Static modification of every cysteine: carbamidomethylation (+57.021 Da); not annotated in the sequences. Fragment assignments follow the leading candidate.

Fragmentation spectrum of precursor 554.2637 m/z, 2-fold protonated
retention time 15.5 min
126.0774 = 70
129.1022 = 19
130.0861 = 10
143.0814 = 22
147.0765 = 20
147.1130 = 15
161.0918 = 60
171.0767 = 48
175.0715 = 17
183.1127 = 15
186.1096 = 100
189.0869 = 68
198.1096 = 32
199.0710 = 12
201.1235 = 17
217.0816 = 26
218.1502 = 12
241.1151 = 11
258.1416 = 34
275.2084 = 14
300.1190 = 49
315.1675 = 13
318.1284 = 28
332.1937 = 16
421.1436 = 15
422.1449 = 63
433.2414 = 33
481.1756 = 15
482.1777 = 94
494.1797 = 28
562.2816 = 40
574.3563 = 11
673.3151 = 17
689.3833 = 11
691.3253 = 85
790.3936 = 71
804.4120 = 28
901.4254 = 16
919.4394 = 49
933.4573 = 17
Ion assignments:
* 147.1130 = y1
* 218.1502 = y2
* 332.1937 = y3
* 433.2414 = y4
* 562.2816 = y5
* 691.3253 = y6
* 790.3936 = y7
* 919.4394 = y8
* 189.0869 = b2
* 318.1284 = b3
* 129.1022 = y1-H2O
* 130.0861 = y1-NH3
* 201.1235 = y2-NH3
* 315.1675 = y3-NH3
* 673.3151 = y6-H2O
* 901.4254 = y8-H2O
* 171.0767 = b2-H2O
* 300.1190 = b3-H2O
* 161.0918 = a2
* 199.0710 = internal-SE-H2O
* 217.0816 = internal-SE
Proposed peptides:
1. TSEVEETNAK (confidence 99%)
Chemical formula: C44H74N12O21
Explained intensity: 53%
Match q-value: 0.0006
Taxon: Trichoplusia ni
Observed mass: 1106.513 Da
Order not fixed by the main ion series: T1-S2

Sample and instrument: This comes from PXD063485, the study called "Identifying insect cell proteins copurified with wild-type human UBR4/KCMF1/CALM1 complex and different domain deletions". The sample was taken from Trichoplusia ni. Sample conditions: strain: High Five cells; material: purified recombinant human UBR4/KCMF1/CALM1 complex with copurified insect proteins; extract: HisTrap affinity and size-exclusion purification. The peptides come from proteins digested with trypsin. The instrument in this experiment was Orbitrap Exploris 480; ions were fragmented by HCD.